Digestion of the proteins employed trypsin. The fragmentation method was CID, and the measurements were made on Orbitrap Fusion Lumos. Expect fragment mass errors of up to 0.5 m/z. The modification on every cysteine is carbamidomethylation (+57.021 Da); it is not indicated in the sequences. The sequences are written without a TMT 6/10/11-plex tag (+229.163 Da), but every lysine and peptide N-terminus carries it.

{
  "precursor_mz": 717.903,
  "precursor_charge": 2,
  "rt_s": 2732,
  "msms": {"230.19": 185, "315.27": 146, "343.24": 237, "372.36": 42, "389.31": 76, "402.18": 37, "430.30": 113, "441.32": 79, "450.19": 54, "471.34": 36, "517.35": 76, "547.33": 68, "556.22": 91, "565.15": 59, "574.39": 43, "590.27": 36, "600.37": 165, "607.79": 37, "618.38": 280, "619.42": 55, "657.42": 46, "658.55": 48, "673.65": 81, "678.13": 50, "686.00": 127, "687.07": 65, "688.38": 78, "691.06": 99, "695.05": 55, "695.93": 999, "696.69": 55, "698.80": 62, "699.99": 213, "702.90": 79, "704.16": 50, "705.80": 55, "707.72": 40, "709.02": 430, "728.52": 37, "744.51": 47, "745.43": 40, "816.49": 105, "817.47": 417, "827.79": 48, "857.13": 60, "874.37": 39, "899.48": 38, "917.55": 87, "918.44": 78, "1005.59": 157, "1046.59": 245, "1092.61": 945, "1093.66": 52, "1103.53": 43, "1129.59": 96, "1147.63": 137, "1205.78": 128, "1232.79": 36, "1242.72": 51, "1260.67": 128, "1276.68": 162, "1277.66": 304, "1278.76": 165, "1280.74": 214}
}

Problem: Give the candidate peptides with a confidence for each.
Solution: ISSTPTTETIR, 99%

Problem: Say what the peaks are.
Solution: 315.27 -> a1; 343.24 -> b1; 389.31 -> y3; 430.30 -> b2; 517.35 -> b3; 600.37 -> b4-18; 618.38 -> b4; 709.02 -> parent-18^2; 816.49 -> b6; 817.47 -> y7; 899.48 -> b7-18; 917.55 -> b7; 1005.59 -> y9; 1046.59 -> b8; 1092.61 -> y10; 1093.66 -> y10 13C; 1129.59 -> b9-18; 1147.63 -> b9; 1232.79 -> a10; 1242.72 -> b10-18; 1260.67 -> b10

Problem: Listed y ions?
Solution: y3, y7, y9 and y10.

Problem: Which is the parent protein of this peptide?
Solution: ATPase family AAA domain-containing protein 5 (ATAD5, Q96QE3), residues 600 to 610.

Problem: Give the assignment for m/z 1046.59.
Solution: The peak at m/z 1046.59 is the ion b8, which here means the first 8 residues (ISSTPTTE), charge 1+.

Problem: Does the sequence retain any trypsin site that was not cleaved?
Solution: The peptide contains none.